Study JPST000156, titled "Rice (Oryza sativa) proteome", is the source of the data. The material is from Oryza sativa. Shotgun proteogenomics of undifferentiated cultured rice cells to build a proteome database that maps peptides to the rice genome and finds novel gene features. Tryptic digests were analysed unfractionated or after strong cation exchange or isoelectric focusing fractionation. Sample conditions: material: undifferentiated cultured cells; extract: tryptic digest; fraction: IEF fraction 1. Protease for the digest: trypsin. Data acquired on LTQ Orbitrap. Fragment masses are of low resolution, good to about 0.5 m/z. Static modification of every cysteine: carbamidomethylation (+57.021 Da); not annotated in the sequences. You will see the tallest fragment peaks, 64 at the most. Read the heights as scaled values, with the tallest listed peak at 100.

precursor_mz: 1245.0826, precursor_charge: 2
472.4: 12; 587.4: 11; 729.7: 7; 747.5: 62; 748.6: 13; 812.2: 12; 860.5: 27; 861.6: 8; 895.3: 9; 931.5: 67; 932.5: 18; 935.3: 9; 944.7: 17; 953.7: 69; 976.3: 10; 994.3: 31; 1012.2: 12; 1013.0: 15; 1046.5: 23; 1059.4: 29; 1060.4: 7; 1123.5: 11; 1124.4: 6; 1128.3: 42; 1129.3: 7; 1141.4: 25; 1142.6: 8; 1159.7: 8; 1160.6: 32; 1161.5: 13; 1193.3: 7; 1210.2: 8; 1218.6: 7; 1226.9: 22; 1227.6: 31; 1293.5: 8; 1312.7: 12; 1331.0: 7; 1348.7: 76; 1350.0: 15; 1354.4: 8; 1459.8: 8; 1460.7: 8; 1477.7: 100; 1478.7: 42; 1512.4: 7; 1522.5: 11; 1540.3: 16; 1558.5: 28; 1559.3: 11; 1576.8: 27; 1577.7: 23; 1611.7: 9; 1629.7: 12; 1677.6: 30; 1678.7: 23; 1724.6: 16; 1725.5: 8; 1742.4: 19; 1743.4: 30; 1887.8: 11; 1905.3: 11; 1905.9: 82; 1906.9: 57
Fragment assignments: 472.4 y4; 587.4 y5; 747.5 y6; 860.5 y7; 931.5 y8; 1059.4 y9; 1160.6 y10; 1348.7 y12; 1477.7 y13; 1576.8 y14; 1905.9 y17; 953.7 y17²⁺; 1046.5 y19²⁺; 1128.3 y20²⁺; 812.2 b7; 1141.4 b10; 1558.5 b14; 1629.7 b15; 1459.8 y13-H2O; 1887.8 y17-H2O; 944.7 y17-H2O²⁺; 895.3 b8-H2O; 994.3 b9-H2O; 1123.5 b10-H2O; 1611.7 b15-H2O; 748.6 y6 iso1; 861.6 y7 iso1; 932.5 y8 iso1; 1060.4 y9 iso1; 1161.5 y10 iso1; 1478.7 y13 iso1; 1577.7 y14 iso1; 1906.9 y17 iso1
Sequences that fit:
#1 FSYGEPMTVESTTQAICDLALR, 99%
Modified residues: only the fixed ones
Monoisotopic mass: 2488.1614 Da
Explained intensity: 72%
Protein: Proteasome subunit alpha type-5 (PAE1, Q9LSU1)
Protein's organism: Oryza sativa
Observed mass: 2488.151 Da